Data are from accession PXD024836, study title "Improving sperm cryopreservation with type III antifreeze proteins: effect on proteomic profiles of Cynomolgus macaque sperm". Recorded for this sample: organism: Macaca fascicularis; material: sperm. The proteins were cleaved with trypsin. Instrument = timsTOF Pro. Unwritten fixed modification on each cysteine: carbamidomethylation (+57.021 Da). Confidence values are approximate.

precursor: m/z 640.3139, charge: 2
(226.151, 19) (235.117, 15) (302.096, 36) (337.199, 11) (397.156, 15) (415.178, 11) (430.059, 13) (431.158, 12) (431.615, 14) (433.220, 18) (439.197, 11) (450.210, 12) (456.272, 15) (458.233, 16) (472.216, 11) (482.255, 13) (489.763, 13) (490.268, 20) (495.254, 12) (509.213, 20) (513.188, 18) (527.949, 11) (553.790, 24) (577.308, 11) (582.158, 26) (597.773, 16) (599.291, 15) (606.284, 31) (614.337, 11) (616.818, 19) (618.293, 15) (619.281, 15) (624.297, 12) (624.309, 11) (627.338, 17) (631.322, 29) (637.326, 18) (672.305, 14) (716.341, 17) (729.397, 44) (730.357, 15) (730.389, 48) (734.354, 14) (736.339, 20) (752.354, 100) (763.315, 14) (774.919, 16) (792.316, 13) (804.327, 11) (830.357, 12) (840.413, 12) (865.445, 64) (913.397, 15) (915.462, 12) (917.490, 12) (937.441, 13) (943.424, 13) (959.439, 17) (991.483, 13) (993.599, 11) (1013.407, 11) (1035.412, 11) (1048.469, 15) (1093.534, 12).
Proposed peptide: GEDLLQENPHK
How sure: very likely
Runners-up: -
Modifications: none
Calculated mass: 1278.6204 Da
Mass error: -5.6 ppm
Bond coverage: 6 of 10
Neutral mass: 1278.613 Da
Ion assignments: 495.25: y4, 624.31: y5, 752.35: y6, 865.45: y7, 433.22: y7 2+, 489.76: y8 2+, 1093.53: y9, 302.10: b3, 415.18: b4, 606.28: y5-H2O, 734.35: y6-H2O, 631.32: prec-H2O 2+